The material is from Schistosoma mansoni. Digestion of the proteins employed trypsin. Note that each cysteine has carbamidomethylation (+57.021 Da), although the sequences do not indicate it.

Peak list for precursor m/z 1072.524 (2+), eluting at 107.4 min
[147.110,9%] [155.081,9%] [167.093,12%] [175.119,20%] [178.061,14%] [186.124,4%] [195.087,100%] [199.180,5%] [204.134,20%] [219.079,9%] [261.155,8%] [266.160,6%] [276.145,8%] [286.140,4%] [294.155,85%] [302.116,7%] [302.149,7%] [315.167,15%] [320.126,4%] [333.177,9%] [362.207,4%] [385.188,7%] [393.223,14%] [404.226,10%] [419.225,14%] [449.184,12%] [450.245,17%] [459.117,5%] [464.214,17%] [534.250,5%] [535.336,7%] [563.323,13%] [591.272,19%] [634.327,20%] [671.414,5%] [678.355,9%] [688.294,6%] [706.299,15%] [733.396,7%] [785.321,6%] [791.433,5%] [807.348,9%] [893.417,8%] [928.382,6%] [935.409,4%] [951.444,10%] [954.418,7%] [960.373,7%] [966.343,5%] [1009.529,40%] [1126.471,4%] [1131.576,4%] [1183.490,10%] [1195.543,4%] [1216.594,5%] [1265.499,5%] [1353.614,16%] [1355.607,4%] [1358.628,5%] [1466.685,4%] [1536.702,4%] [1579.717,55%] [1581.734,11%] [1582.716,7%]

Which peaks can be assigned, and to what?
204.134 y2 +GK; 333.177 y3 +E; 464.214 y4 +M; 634.327 y6 +AV; 733.396 y7 +V; 893.417 y8 +C; 1195.543 y11 +TNS; 1353.614 y13 +GT; 1466.685 y14 +L; 1581.734 y15 +D; 195.087 b2 +GH; 294.155 b3 +V; 393.223 b4 +V; 450.245 b5 +G; 563.323 b6 +I; 678.355 b7 +D; 791.433 b8 +L; 186.124 y2-H2O; 315.167 y3-H2O; 276.145 b3-H2O; 167.093 a2; 266.160 a3; 535.336 a6; 286.140 int(GID)

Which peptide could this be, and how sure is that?
GHVVGIDLGTTNSCVAVMEGK, probability 0.99

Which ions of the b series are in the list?
b2, b3, b4, b5, b6, b7 and b8.

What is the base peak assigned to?
The ion b2 accounts for m/z 195.087: the first 2 residues (GH), charge 1+.